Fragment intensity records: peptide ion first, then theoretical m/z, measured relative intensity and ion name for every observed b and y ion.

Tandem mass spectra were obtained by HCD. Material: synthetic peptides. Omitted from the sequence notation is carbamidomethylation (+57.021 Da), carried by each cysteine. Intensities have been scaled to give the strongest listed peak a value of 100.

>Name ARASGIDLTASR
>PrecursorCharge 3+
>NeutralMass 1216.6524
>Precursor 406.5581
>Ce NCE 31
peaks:
175.12: 17.0 <y1>;
217.62: 3.0 <y4²⁺>;
228.15: 3.0 <b2>;
262.15: 13.0 <y2>;
333.19: 47.0 <y3>;
336.18: 3.0 <b7²⁺>;
386.21: 3.0 <b4>;
434.24: 91.0 <y4>;
443.24: 64.0 <b5>;
547.32: 22.0 <y5>;
556.32: 25.0 <b6>;
662.35: 21.0 <y6>;
671.35: 100.0 <b7>;
784.43: 6.0 <b8>
END

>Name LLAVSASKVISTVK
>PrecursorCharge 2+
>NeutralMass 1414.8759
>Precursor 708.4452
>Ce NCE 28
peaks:
147.11: 26.0 <y1>;
227.18: 59.0 <b2>;
246.18: 9.0 <y2>;
298.21: 70.0 <b3>;
347.23: 6.0 <y3>;
397.28: 14.0 <b4>;
434.26: 16.0 <y4>;
484.31: 5.0 <b5>;
510.31: 9.0 <y10²⁺>;
547.34: 10.0 <y5>;
555.35: 6.0 <b6>;
559.84: 33.0 <y11²⁺>;
595.36: 97.0 <y12²⁺>;
646.41: 13.0 <y6>;
651.90: 27.0 <y13²⁺>;
770.48: 5.0 <b8>;
774.51: 10.0 <y7>;
861.54: 27.0 <y8>;
869.55: 6.0 <b9>;
932.58: 27.0 <y9>;
982.63: 7.0 <b10>;
1019.61: 100.0 <y10>;
1118.68: 27.0 <y11>;
1170.71: 4.0 <b12>;
1189.72: 44.0 <y12>
END

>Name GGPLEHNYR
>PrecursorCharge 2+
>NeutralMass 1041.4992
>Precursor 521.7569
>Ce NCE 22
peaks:
175.12: 5.0 <y1>;
212.10: 17.0 <b3>;
325.19: 11.0 <b4>;
338.18: 6.0 <y2>;
359.67: 1.0 <y5²⁺>;
452.23: 16.0 <y3>;
454.23: 18.0 <b5>;
464.74: 100.0 <y7²⁺>;
493.25: 14.0 <y8²⁺>;
589.28: 58.0 <y4>;
591.29: 10.0 <b6>;
705.33: 4.0 <b7>;
718.33: 38.0 <y5>;
831.41: 8.0 <y6>;
868.39: 4.0 <b8>;
928.46: 2.0 <y7>
END

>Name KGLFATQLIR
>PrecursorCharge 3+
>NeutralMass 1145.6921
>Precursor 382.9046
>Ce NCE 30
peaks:
175.12: 34.0 <y1>;
186.12: 2.0 <b2>;
201.15: 3.0 <y3²⁺>;
265.18: 1.0 <y4²⁺>;
288.20: 46.0 <y2>;
299.21: 12.0 <b3>;
309.68: 3.0 <b6²⁺>;
315.70: 2.0 <y5²⁺>;
401.29: 100.0 <y3>;
430.26: 2.0 <b8²⁺>;
446.28: 44.0 <b4>;
517.31: 49.0 <b5>;
529.35: 54.0 <y4>;
618.36: 10.0 <b6>;
630.39: 12.0 <y5>;
701.43: 1.0 <y6>;
746.42: 5.0 <b7>
END

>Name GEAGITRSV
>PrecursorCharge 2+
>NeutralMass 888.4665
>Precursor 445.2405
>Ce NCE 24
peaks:
118.09: 2.0 <y1>;
187.07: 86.0 <b2>;
205.12: 5.0 <y2>;
258.11: 24.0 <b3>;
288.18: 7.0 <y5²⁺>;
315.13: 14.0 <b4>;
316.69: 2.0 <y6²⁺>;
352.21: 34.0 <y7²⁺>;
361.22: 9.0 <y3>;
386.70: 1.0 <b8²⁺>;
416.73: 1.0 <y8²⁺>;
428.21: 10.0 <b5>;
462.27: 89.0 <y4>;
529.26: 1.0 <b6>;
575.35: 24.0 <y5>;
632.37: 88.0 <y6>;
685.36: 6.0 <b7>;
703.41: 100.0 <y7>;
772.39: 2.0 <b8>
END

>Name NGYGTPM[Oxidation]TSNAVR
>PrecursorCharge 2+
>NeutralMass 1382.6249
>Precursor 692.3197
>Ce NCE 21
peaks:
172.07: 8.0 <b2>;
175.12: 6.0 <y1>;
274.19: 2.0 <y2>;
335.14: 36.0 <b3>;
345.22: 2.0 <y3>;
392.16: 8.0 <b4>;
446.22: 18.0 <y8²⁺>;
459.27: 4.0 <y4>;
493.20: 30.0 <b5>;
496.75: 4.0 <y9²⁺>;
546.30: 4.0 <y5>;
606.79: 17.0 <y11²⁺>;
635.30: 8.0 <y12²⁺>;
647.35: 5.0 <y6>;
737.29: 1.0 <b7>;
794.38: 2.0 <y7>;
891.44: 100.0 <y8>;
992.48: 9.0 <y9>;
1049.50: 40.0 <y10>;
1209.52: 2.0 <b12>;
1212.57: 1.0 <y11>
END

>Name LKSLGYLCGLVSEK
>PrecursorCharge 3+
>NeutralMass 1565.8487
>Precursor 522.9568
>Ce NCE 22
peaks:
147.11: 4.0 <y1>;
242.19: 6.0 <b2>;
276.16: 2.0 <y2>;
288.17: 2.0 <y5²⁺>;
316.68: 3.0 <y6²⁺>;
329.22: 1.0 <b3>;
331.70: 6.0 <b6²⁺>;
363.19: 21.0 <y3>;
388.24: 17.0 <b7²⁺>;
396.70: 50.0 <y7²⁺>;
442.30: 5.0 <b4>;
453.24: 31.0 <y8²⁺>;
462.26: 34.0 <y4>;
468.25: 13.0 <b8²⁺>;
496.77: 2.0 <b9²⁺>;
499.32: 4.0 <b5>;
534.77: 3.0 <y9²⁺>;
553.31: 3.0 <b10²⁺>;
563.28: 4.0 <y10²⁺>;
575.34: 11.0 <y5>;
602.84: 2.0 <b11²⁺>;
632.36: 100.0 <y6>;
662.39: 64.0 <b6>;
727.39: 8.0 <y13²⁺>;
775.47: 33.0 <b7>;
792.39: 95.0 <y7>;
905.48: 11.0 <y8>;
935.50: 4.0 <b8>;
992.52: 6.0 <b9>;
1105.61: 2.0 <b10>
END

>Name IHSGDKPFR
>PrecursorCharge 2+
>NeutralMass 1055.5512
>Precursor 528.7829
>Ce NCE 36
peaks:
175.12: 23.0 <y1>;
251.15: 63.0 <b2>;
338.18: 5.0 <b3>;
419.24: 9.0 <y3>;
472.24: 44.0 <y8²⁺>;
547.34: 84.0 <y4>;
719.38: 27.0 <y6>;
806.42: 100.0 <y7>
END

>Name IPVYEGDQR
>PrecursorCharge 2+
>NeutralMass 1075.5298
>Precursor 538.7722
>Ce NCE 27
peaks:
211.14: 10.0 <b2>;
303.18: 25.0 <y2>;
310.21: 5.0 <b3>;
433.70: 1.0 <y7²⁺>;
475.23: 7.0 <y4>;
482.23: 100.0 <y8²⁺>;
602.32: 2.0 <b5>;
604.27: 9.0 <y5>;
767.33: 28.0 <y6>;
774.37: 8.0 <b7>;
866.40: 17.0 <y7>;
963.45: 10.0 <y8>
END

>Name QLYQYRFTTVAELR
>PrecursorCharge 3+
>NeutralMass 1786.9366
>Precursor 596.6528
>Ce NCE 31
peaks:
175.12: 20.0 <y1>;
242.15: 11.0 <b2>;
288.20: 33.0 <y2>;
294.18: 4.0 <y5²⁺>;
405.21: 9.0 <b3>;
417.25: 7.0 <y3>;
488.28: 30.0 <y4>;
546.81: 14.0 <y9²⁺>;
587.35: 18.0 <y5>;
628.34: 38.0 <y10²⁺>;
688.40: 16.0 <y6>;
692.37: 42.0 <y11²⁺>;
773.90: 100.0 <y12²⁺>;
789.45: 7.0 <y7>;
830.45: 16.0 <y13²⁺>;
936.51: 4.0 <y8>
END

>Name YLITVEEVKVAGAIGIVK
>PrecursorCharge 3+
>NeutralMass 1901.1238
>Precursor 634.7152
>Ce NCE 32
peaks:
147.11: 8.0 <y1>;
246.18: 10.0 <y2>;
277.15: 42.0 <b2>;
390.24: 2.0 <b3>;
416.29: 8.0 <y4>;
478.32: 3.0 <y10²⁺>;
527.85: 4.0 <y11²⁺>;
529.37: 4.0 <y5>;
592.37: 1.0 <y12²⁺>;
600.41: 1.0 <y6>;
656.90: 19.0 <y13²⁺>;
657.43: 17.0 <y7>;
706.43: 24.0 <y14²⁺>;
728.47: 23.0 <y8>;
756.95: 66.0 <y15²⁺>;
813.50: 100.0 <y16²⁺>;
827.53: 20.0 <y9>;
870.04: 17.0 <y17²⁺>;
955.63: 19.0 <y10>;
1054.70: 9.0 <y11>;
1183.74: 5.0 <y12>;
1312.78: 5.0 <y13>;
1411.85: 2.0 <y14>
END

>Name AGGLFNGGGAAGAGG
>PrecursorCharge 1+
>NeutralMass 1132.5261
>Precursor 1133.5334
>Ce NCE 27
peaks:
299.17: 18.3 <b4>;
332.16: 19.5 <y5>;
446.24: 25.6 <b5>;
460.22: 15.9 <y7>;
517.24: 28.1 <y8>;
560.28: 18.3 <b6>;
574.26: 89.0 <y9>;
617.30: 29.3 <b7>;
674.33: 14.6 <b8>;
688.30: 70.8 <y10>;
731.35: 18.3 <b9>;
802.38: 82.9 <b10>;
835.37: 47.6 <y11>;
873.42: 100.0 <b11>;
930.44: 50.0 <b12>;
1001.48: 100.0 <b13>;
1005.47: 26.8 <y13>;
1058.50: 24.4 <b14>
END

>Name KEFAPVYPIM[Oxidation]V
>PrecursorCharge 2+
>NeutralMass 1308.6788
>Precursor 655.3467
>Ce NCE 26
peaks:
118.09: 1.0 <y1>;
258.14: 3.0 <b2>;
265.12: 57.0 <y2>;
378.21: 4.0 <y3>;
405.21: 3.0 <b3>;
418.22: 4.0 <b7²⁺>;
466.75: 16.0 <b8²⁺>;
475.26: 61.0 <y4>;
476.25: 27.0 <b4>;
523.29: 5.0 <b9²⁺>;
596.81: 11.0 <b10²⁺>;
638.32: 15.0 <y5>;
672.37: 21.0 <b6>;
834.44: 15.0 <y7>;
835.43: 100.0 <b7>;
905.48: 2.0 <y8>;
932.49: 4.0 <b8>;
1045.57: 60.0 <b9>;
1192.61: 5.0 <b10>
END